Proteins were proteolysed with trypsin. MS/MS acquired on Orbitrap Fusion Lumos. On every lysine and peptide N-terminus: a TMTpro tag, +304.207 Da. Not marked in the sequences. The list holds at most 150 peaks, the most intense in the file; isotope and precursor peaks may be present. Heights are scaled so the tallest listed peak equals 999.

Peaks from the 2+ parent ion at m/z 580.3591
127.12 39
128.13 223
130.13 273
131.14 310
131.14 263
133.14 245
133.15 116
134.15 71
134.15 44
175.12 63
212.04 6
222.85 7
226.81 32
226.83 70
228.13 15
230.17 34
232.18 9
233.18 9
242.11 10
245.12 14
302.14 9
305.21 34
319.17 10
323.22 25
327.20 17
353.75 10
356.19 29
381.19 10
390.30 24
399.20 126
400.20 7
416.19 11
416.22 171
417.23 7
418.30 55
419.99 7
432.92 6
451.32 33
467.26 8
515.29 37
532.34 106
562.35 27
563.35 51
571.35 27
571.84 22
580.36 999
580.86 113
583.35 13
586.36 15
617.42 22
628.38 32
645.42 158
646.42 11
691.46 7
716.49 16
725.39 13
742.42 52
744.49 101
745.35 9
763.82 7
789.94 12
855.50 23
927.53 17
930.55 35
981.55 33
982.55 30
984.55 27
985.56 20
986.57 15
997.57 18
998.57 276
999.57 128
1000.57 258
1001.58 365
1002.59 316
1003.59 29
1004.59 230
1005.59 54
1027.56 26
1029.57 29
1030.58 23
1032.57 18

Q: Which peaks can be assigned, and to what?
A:
175.12 y1 +R
319.17 y3 +GS
416.22 y4 +P
515.29 y5 +V
628.38 y6 +L
742.42 y7 +N
418.30 b1 +L
532.34 b2 +N
645.42 b3 +L
744.49 b4 +V
245.12 y2-NH3
302.14 y3-NH3
399.20 y4-NH3
725.39 y7-NH3
390.30 a1
617.42 a3
716.49 a4
571.35 parent-H2O++
571.84 parent-NH3++
580.36 parent++
242.11 internal PGS
327.20 internal NLV
305.21 tag ion
127.12 reporter
128.13 reporter
130.13 reporter
131.14 reporter
131.14 reporter
133.14 reporter
133.15 reporter
134.15 reporter
134.15 reporter
400.20 y4-NH3 M+1
417.23 y4 M+1
580.86 parent++ M+1
646.42 b3 M+1

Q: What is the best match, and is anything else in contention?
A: LNLVPGSR - 99%

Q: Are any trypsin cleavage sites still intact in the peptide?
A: The peptide contains none.

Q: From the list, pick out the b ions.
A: b1, b2, b3 and b4.

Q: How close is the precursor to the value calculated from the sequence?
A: -0.8 ppm, based on a calculated m/z of 580.3595.